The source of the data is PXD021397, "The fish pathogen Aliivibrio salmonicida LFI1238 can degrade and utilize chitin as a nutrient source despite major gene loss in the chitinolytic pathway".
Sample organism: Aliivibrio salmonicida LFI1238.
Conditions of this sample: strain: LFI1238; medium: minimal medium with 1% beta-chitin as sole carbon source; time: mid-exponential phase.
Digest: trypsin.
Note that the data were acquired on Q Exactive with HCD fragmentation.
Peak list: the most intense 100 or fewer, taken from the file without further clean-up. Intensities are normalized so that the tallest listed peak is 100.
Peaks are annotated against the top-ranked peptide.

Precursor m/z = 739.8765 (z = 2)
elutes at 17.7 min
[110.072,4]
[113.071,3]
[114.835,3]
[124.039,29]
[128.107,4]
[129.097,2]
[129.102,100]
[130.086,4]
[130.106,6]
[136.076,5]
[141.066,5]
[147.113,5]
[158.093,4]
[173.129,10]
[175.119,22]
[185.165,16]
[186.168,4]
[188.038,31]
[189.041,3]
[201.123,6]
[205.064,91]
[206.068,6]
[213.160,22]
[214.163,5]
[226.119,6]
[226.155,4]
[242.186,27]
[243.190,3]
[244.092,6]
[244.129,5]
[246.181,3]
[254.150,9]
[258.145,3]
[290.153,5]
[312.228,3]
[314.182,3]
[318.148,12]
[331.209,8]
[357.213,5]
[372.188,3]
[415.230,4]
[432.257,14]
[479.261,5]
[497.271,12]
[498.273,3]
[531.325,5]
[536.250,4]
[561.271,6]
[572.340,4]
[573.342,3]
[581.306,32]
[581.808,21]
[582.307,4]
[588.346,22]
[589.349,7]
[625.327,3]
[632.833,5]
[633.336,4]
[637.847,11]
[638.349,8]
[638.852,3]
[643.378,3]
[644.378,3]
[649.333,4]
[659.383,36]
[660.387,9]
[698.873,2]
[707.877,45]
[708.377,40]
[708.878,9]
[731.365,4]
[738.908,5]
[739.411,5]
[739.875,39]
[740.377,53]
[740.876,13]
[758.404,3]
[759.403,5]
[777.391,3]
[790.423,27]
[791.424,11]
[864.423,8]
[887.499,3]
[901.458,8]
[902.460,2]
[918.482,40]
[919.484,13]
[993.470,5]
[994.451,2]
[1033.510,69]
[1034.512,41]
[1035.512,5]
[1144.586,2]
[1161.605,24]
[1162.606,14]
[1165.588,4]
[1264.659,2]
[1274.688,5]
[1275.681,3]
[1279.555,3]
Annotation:
205.064	b2
1033.510	y10
740.377	precursor++ isotope
707.877	precursor-CH4SO++
1034.512	y10 isotope
918.482	y9
708.377	precursor-CH4SO++ isotope
739.875	precursor++
659.383	y7
581.306	y11++
242.186	internal IK
790.423	y8
1161.605	y11
175.119	y1
588.346	y6
581.808	y11++ isotope
1162.606	y11 isotope
432.257	y4
919.484	y9 isotope
740.876	precursor++ 2nd isotope
318.148	b3
497.271	b5-CH4SO
791.424	y8 isotope
637.847	y12++
173.129	internal VT-CO
660.387	y7 isotope
708.878	precursor-CH4SO++ 2nd isotope
254.150	b3-CH4SO
638.349	y12++ isotope
331.209	y3
901.458	y9-NH3
589.349	y6 isotope
201.123	internal VT
561.271	b5
244.092	internal DQ
206.068	b2 isotope
244.129	internal KD
1274.688	y12
531.325	y5
290.153	a3
1035.512	y10 2nd isotope
357.213	internal IKD
141.066	b2-CH4SO
158.093	y1-NH3
415.230	y4-NH3
731.365	precursor-NH3++
582.307	y11++ 2nd isotope
498.273	b5-CH4SO isotope
314.182	y3-NH3
625.327	b6-CH4SO
243.190	internal IK isotope
1275.681	y12 isotope
372.188	internal KDQ
258.145	internal GVT
638.852	y12++ 2nd isotope
902.460	y9-NH3 isotope
1144.586	y11-NH3
Leading candidate: GM[Oxidation]IKDQMAGVTGVR
Probability: 99%
Modifications: oxidation on M2; Elemental formula: C60H107N19O20S2; Monoisotopic mass: 1477.7381 Da; Error: +0.2 ppm; Share of listed intensity explained: 72%; Taxon: Aliivibrio salmonicida; Precursor neutral mass: 1477.738 Da; Residues the ladder does not order: G1-M2, G12-V13
Further peaks fit a co-eluting peptide: LVVYDKDAPAGTVK, 2+, precursor 738.41. Ions: y1 147.113, b2 213.160, y2 246.181, b3 312.228, y6 572.340, y7 643.378, y8 758.404